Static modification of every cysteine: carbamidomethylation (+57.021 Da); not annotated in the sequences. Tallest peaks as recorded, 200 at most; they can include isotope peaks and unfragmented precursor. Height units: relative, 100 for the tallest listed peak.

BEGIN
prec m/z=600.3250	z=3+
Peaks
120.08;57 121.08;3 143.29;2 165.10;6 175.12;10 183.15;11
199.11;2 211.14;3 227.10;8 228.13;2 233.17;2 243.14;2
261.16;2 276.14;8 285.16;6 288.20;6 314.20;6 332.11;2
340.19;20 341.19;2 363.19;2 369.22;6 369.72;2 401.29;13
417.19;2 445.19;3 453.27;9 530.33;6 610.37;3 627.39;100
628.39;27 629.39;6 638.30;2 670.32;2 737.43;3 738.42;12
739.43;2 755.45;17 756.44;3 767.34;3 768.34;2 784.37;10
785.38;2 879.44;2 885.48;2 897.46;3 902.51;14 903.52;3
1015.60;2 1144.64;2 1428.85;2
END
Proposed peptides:
1. LNGCPIELFQPEILR (99%)
Modified residues: only the fixed ones
Mass error: +4.7 ppm
Share of listed intensity explained: 95%
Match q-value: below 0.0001
Measured neutral mass: 1797.953 Da
Order not shown by the fragments: L1-N2, P5-I6
Matched peaks:
| m/z | ion |
|---|---|
| 627.39 | y5 |
| 120.08 | immonium F |
| 628.39 | y5 M+1 |
| 340.19 | int. PIE |
| 755.45 | y6 |
| 902.51 | y7 |
| 401.29 | y3 |
| 738.42 | y6-NH3 |
| 183.15 | int. PI-CO |
| 784.37 | b7 |
| 175.12 | y1 |
| 453.27 | int. PIEL |
| 276.14 | int. FQ |
| 227.10 | int. PE |
| 285.16 | b3 |
| 369.22 | y6-H2O++ |
| 288.20 | y2 |
| 629.39 | y5 M+2 |
| 530.33 | y4 |
| 314.20 | y5++ |
| 445.19 | b4 |
| 737.43 | y6-H2O |
| 211.14 | int. PI |
| 897.46 | b8 |
| 767.34 | b7-NH3 |
| 121.08 | immonium F M+1 |
| 903.52 | y7 M+1 |
| 879.44 | b8-H2O |
| 233.17 | int. LF-CO |
| 638.30 | b6-NH3 |
| 739.43 | y6-NH3 M+1 |
| 885.48 | y7-NH3 |
| 243.14 | int. IE |
| 785.38 | b7 M+1 |
| 199.11 | int. PE-CO |
| 417.19 | a4 |
| 1015.60 | y8 |
| 369.72 | y6-H2O++ M+1 |
| 768.34 | b7-NH3 M+1 |
| 228.13 | b2 |
| 332.11 | int. NGC |
| 341.19 | int. PIE M+1 |
| 1144.64 | y9 |
| 261.16 | int. LF |

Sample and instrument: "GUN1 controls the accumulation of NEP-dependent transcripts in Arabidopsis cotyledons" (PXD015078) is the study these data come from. The sample was taken from Arabidopsis thaliana. The sample: strain: Col-0; genotype: wild type; material: seedlings (cotyledons); treatment: lincomycin; time: 6 days after sowing; extract: soluble protein fraction. Cleavage enzyme: trypsin. The peptides were measured on Q Exactive.